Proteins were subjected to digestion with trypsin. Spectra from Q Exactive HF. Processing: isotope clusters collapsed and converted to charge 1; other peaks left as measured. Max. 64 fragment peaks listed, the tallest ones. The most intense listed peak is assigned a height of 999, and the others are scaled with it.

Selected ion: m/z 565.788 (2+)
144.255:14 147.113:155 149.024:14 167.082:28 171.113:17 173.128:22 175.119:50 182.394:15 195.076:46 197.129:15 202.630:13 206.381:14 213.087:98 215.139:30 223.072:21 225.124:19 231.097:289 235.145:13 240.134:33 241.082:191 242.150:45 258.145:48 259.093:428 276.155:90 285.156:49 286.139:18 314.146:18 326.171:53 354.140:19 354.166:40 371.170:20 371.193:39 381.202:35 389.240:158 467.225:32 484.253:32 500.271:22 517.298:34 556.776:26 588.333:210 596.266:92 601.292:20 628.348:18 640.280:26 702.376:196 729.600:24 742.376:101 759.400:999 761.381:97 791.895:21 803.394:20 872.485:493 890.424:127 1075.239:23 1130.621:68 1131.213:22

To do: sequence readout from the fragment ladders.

Since the precursor at m/z 565.788 has charge 2+, its neutral mass is 1129.561 Da.

y series, reading in from the C-terminus, initial value water plus a proton (19.018):
y1 147.113: +128.095 = K
y2 276.155: +129.042 = E
y3 389.240: +113.085 = L/I
y4 517.298: +128.058 = Q
y5 588.333: +71.035 = A
y6 702.376: +114.043 = N
y7 759.400: +57.024 = G
y8 872.485: +113.085 = L/I
Intact peptide (MH+) less the final y ion: 258.08 = tentatively E + E

What the steps support is [258.08]LGNAQLEK; they leave the rest open. Each L may be isoleucine.

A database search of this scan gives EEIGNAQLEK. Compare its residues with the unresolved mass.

EE accounts for the 258.08 gap (calc. 258.085).
Peptide mass: 1129.562 Da (calculated).

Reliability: 0.99
Identified fragments:
147.113 → y_1
276.155 → y_2
389.240 → y_3
517.298 → y_4
588.333 → y_5
702.376 → y_6
759.400 → y_7
872.485 → y_8
259.093 → b_2
258.145 → y_2-H2O
500.271 → y_4-NH3
742.376 → y_7-NH3
241.082 → b_2-H2O
354.166 → b_3-H2O
596.266 → b_6-H2O
231.097 → a_2
171.113 → int. IG
242.150 → int. QL
285.156 → int. IGN
314.146 → int. NAQ
371.170 → int. GNAQ
371.193 → int. QLE